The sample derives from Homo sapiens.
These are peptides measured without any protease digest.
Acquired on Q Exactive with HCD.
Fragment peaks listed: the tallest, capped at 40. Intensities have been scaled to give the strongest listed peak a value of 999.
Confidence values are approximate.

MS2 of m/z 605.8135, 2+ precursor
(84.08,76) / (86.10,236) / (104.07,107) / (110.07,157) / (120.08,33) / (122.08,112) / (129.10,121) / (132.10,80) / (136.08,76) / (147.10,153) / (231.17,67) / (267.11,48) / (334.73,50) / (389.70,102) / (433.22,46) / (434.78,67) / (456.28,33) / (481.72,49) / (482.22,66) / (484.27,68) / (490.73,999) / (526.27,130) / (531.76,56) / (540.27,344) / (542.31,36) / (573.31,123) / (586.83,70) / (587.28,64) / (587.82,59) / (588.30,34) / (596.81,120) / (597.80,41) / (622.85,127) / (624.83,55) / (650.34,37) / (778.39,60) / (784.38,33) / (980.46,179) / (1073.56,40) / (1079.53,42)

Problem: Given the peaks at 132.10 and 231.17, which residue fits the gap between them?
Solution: Gap: 99.07 | Match: valine (V) | Residue mass: 99.07

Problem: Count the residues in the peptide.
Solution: Length: 10 residues.

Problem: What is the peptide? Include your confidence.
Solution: HERNLQSDVL [0.99]

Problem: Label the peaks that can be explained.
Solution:
ion	m/z
b8(2+)	490.73
b9(2+)	540.27
imm L/I	86.10
b8	980.46
imm H	110.07
precursor-18(2+)	596.81
b6(2+)	389.70
y1	132.10
y2	231.17
b8-17(2+)	482.22
b6	778.39
b9-17(2+)	531.76
b8-18(2+)	481.72
b2	267.11
b7(2+)	433.22
b9	1079.53
y9	1073.56
b5	650.34

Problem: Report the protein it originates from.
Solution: ATP-dependent DNA/RNA helicase DHX36 (DHX36, Q9H2U1), residues 337 to 346.